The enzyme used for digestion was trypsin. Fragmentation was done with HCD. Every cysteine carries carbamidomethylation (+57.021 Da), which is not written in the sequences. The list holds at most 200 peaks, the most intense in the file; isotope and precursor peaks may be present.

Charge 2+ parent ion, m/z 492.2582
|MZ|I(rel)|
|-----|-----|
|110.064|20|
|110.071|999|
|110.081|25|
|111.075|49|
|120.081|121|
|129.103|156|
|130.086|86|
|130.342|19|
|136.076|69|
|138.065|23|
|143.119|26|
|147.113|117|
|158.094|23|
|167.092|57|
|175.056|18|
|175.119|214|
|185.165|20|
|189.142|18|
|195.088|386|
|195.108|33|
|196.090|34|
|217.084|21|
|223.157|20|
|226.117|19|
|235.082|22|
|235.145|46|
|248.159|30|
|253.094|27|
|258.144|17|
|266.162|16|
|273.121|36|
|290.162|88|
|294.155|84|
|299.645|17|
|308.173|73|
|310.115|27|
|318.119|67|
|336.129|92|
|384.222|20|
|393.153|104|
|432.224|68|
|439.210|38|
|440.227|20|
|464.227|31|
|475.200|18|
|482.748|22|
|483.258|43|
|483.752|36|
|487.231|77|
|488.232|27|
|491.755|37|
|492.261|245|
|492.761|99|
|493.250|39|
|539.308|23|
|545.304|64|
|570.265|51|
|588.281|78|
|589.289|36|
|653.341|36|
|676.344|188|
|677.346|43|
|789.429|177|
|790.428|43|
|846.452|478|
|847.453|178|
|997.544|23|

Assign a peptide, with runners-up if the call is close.
1) HGIMIAADR (0.99)

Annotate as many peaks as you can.
110.071 Imm-H, 111.075 Imm-H isotope, 158.094 y1-NH3, 167.092 a2, 175.119 y1, 195.088 b2, 196.090 b2 isotope, 273.121 y2-NH3, 290.162 b3-H2O, 308.173 b3, 432.224 y4, 439.210 b4, 483.258 parent-H2O++, 492.261 parent++, 492.761 parent++ isotope, 545.304 y5, 676.344 y6, 677.346 y6 isotope, 789.429 y7, 790.428 y7 isotope, 846.452 y8, 847.453 y8 isotope

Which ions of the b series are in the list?
b2, b3 and b4.

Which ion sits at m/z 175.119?
m/z 175.119 is identified as y1, representing the last residue (R), charge 1+.

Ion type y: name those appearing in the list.
y1, y4, y5, y6, y7 and y8.